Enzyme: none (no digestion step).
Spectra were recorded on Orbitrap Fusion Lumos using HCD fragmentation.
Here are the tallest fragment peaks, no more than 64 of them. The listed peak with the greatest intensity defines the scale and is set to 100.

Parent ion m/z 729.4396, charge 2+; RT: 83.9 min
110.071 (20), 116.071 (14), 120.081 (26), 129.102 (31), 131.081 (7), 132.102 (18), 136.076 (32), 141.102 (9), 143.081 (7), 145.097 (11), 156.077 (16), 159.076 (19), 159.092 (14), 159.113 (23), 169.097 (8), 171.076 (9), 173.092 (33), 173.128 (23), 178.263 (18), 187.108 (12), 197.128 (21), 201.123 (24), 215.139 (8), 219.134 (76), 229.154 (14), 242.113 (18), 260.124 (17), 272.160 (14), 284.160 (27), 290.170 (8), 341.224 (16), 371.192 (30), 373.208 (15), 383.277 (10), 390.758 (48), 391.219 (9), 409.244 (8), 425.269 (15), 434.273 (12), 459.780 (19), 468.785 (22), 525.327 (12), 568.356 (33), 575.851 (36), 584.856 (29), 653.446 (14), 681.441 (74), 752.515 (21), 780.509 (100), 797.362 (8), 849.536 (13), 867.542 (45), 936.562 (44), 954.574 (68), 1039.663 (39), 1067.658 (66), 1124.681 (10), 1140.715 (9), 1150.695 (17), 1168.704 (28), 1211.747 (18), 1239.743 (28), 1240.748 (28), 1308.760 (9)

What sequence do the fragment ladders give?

The precursor m/z of 729.4396 at charge 2+ translates to a neutral mass of 1456.865 Da.

y ladder from the C-terminus, baseline water + proton = 19.018:
y1 132.102: +113.084 = L/I
y2 219.134: +87.032 = S
y3 290.170: +71.036 = A
y4 391.219: +101.049 = T
Gap from the last y ion to MH+: 1066.65 = an open gap

b ions: N-terminus first, starting mass one proton (1.007):
b? 383.277: +382.270 = an open gap
b? 568.356: +185.079 = a gap that could be A + N, or G + Q
b? 681.441: +113.085 = L/I
b? 780.509: +99.068 = V
b? 867.542: +87.033 = S
b? 954.574: +87.032 = S
b? 1067.658: +113.084 = L/I
b? 1168.704: +101.046 = T
b? 1239.743: +71.039 = A
MH+ - H2O - last b ion: 200.12 = a gap that could be L/I + S, or T + V

Partial sequence: (382.270 Da)(185.079 Da)LVSSLTASL. I and L are not distinguished.

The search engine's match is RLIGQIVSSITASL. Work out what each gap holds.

382.270 Da is RLI, whose residues add up to 382.269.
185.079 Da is GQ, whose residues add up to 185.080.
The peptide's calculated mass is 1456.861 Da.

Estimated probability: 99%
Peak annotations: int. AS-28 131.081, y1 132.102, int. TA-28 145.097, int. AS 159.076, int. VS-28 159.113, int. VS-18 169.097, int. TA 173.092, int. VS 187.108, int. IT-18 197.128, y2-18 201.123, int. IT 215.139, y2 219.134, int. TAS-18 242.113, int. TAS 260.124, y3-18 272.160, y3 290.170, y4-18 373.208, b3 383.277, b7^2 390.758, y4 391.219, b8-18^2 425.269, b8^2 434.273, b9-18^2 468.785, b10-18^2 525.327, b5 568.356, b11-18^2 575.851, b11^2 584.856, a6 653.446, b6 681.441, a7 752.515, b7 780.509, b8-18 849.536, b8 867.542, b9-18 936.562, b9 954.574, a10 1039.663, b10 1067.658, a11 1140.715, b11-18 1150.695, b11 1168.704, a12 1211.747, b12 1239.743, b12+i 1240.748, b13-18 1308.760